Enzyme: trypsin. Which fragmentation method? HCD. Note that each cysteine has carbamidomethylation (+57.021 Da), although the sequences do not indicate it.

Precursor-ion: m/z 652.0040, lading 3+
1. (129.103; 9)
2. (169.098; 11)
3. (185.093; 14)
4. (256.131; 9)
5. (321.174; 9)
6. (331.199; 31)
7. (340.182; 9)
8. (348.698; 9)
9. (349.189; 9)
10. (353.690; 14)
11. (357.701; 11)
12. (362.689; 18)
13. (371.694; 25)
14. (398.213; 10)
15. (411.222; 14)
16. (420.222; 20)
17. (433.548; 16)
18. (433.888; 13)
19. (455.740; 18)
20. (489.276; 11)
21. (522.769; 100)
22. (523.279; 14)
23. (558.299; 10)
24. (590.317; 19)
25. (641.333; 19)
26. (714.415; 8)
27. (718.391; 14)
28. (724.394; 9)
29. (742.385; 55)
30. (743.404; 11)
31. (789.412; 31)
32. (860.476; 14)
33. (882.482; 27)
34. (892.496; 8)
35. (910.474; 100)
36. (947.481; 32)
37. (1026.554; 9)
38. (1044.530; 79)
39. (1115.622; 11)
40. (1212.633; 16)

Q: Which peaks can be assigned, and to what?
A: y3 (331.199), y5 (489.276), y6 (590.317), y8 (789.412), y10 (947.481), y11 (1044.530), y11^2+ (522.769), y12^2+ (558.299), y13 (1212.633), b5 (641.333), b5^2+ (321.174), b6 (742.385), b6^2+ (371.694), b7^2+ (420.222), b8 (910.474), b8^2+ (455.740), y1-H2O (129.103), b6-H2O^2+ (362.689), b7-H2O^2+ (411.222), a8 (882.482), internal-PA (169.098), internal-PS (185.093), internal-APS (256.131)

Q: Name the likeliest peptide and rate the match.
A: ELRNQTPAPSAAQTSAPSK - firm